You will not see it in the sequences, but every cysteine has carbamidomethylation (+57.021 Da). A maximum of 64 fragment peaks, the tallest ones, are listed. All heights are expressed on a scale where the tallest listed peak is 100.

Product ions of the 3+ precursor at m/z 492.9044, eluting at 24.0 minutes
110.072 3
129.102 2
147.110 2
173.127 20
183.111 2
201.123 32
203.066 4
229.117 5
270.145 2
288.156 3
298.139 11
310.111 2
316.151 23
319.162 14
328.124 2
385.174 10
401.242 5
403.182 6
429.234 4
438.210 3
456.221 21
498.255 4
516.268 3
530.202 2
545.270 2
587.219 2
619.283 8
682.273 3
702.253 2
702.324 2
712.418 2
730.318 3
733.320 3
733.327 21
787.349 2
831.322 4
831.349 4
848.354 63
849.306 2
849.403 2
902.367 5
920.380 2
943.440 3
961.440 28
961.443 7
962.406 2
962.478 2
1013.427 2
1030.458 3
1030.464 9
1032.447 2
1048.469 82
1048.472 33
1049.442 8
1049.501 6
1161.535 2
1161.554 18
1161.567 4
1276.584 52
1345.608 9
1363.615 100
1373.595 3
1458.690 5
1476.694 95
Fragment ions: immonium H 110.072; y1-H2O 129.102; y1 147.110; a2 173.127; b2-H2O 183.111; b2 201.123; internal-SD 203.066; internal-DI 229.117; a3 288.156; b3-H2O 298.139; b3 316.151; y3 319.162; a4 401.242; internal-SDIS 403.182; b4 429.234; y4-H2O 438.210; y4 456.221; b5-H2O 498.255; b5 516.268; internal-DNYH 530.202; y5 619.283; y6 733.327; y7-NH3 831.322; y7 848.354; y8 961.440; y9-H2O 1030.458; y9 1048.469; y10 1161.554; y11 1276.584; y12-H2O 1345.608; y12 1363.615; parent 1476.694
Proposed peptide: ISDISLDNYHGDK (0.99)
Modifications: none
Calculated mass: 1475.6892 Da
Precursor error: +1.4 ppm
Observed mass: 1475.691 Da

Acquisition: Biological source: Schistosoma haematobium. Recorded for this sample: strain: Egyptian strain. Digestion was done with trypsin. What were the spectra measured on? TripleTOF 5600.